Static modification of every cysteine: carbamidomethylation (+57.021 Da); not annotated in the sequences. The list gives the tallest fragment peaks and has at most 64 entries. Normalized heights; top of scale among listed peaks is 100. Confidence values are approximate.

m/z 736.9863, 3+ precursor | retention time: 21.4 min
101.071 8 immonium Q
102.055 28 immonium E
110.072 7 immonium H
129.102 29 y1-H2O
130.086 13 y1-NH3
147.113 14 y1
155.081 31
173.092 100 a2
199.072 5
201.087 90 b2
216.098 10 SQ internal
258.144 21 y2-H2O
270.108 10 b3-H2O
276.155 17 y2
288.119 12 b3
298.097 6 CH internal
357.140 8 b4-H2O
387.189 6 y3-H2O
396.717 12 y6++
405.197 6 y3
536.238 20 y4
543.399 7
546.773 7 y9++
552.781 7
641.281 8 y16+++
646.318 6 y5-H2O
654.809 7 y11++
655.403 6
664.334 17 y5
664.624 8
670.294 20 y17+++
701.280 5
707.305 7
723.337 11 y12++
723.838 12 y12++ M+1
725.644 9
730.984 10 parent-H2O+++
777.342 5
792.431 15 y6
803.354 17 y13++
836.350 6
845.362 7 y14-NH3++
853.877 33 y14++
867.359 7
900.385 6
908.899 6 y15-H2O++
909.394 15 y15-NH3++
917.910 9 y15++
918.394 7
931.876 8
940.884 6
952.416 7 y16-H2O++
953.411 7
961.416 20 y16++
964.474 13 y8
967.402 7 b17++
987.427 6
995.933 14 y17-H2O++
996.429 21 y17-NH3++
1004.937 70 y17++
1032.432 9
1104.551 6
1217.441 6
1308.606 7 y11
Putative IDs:
* AESSQTCHSEQGDKKMEEK - 99%
Modifications: only the fixed ones
Elemental formula: C86H141N27O37S2
Calculated monoisotopic mass: 2207.9423 Da
Bond coverage: 15 of 18
Taxon: Homo sapiens
Order not fixed by the main ion series: A1-E2, S9-E10, G12-D13

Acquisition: Material from Homo sapiens was analysed. Sample details: material: cell line; strain: PEO4. Protein cleavage by trypsin. Note that fragmentation was by HCD.